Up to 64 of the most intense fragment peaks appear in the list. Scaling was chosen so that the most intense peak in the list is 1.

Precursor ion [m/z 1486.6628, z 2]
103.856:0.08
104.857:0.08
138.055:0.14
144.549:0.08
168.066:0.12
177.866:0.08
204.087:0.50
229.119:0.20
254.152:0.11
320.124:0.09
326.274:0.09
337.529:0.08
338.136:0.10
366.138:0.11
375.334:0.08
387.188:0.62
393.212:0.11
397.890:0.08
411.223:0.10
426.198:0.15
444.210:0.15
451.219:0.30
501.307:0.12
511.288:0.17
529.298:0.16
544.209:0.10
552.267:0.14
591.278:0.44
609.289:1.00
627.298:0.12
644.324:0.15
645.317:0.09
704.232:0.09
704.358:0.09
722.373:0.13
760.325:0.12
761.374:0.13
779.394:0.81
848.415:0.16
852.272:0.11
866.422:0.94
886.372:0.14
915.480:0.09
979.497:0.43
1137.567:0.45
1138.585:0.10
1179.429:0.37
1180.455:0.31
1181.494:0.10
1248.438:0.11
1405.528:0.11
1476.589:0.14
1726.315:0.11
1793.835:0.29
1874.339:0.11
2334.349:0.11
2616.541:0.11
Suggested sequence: EVVTSEDGSDC[Carbamidomethyl]PEAMDLGTLSGIGTLDGF
Probability correct: 99%
Modifications: carbamidomethylation on C11
Theoretical neutral mass: 2971.2951 Da
Error: +5.4 ppm
Intensity explained: 66%
Bond coverage: 15 of 28
Protein: Fibrinogen alpha chain (FGA, P02671)
Location: 481-509
Protein's organism: Homo sapiens
Neutral mass: 2971.311 Da
Peptide ends: one end was not made by the enzyme
Identified fragments:
103.856:0.08 ?
104.857:0.08 ?
138.055:0.14 ?
144.549:0.08 ?
168.066:0.12 ?
177.866:0.08 ?
204.087:0.50 ?
229.119:0.20 b2
254.152:0.11 ?
320.124:0.09 y3-H2O
326.274:0.09 ?
337.529:0.08 ?
338.136:0.10 y3
366.138:0.11 ?
375.334:0.08 ?
387.188:0.62 DLGT internal
393.212:0.11 ?
397.890:0.08 ?
411.223:0.10 b4-H2O
426.198:0.15 ?
444.210:0.15 ?
451.219:0.30 y4
501.307:0.12 ?
511.288:0.17 ?
529.298:0.16 ?
544.209:0.10 PEAMD internal
552.267:0.14 y5
591.278:0.44 y6-H2O
609.289:1.00 y6
627.298:0.12 b6-H2O
644.324:0.15 ?
645.317:0.09 b6
704.232:0.09 ?
704.358:0.09 y7-H2O
722.373:0.13 y7
760.325:0.12 b7
761.374:0.13 y8-H2O
779.394:0.81 y8
848.415:0.16 y9-H2O
852.272:0.11 ?
866.422:0.94 y9
886.372:0.14 b9-H2O
915.480:0.09 ?
979.497:0.43 y10
1137.567:0.45 y12
1138.585:0.10 ?
1179.429:0.37 b11
1180.455:0.31 ?
1181.494:0.10 ?
1248.438:0.11 ?
1405.528:0.11 b13
1476.589:0.14 b14
1726.315:0.11 ?
1793.835:0.29 y18
1874.339:0.11 ?
2334.349:0.11 ?
2616.541:0.11 ?

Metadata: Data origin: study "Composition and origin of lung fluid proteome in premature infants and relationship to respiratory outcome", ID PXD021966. The sample analysed here came from Homo sapiens. The sample: material: tracheal aspirate; clinical group: intubated premature infant with lung injury. The enzyme used for digestion was trypsin. Recorded with HCD fragmentation (instrument: Q Exactive).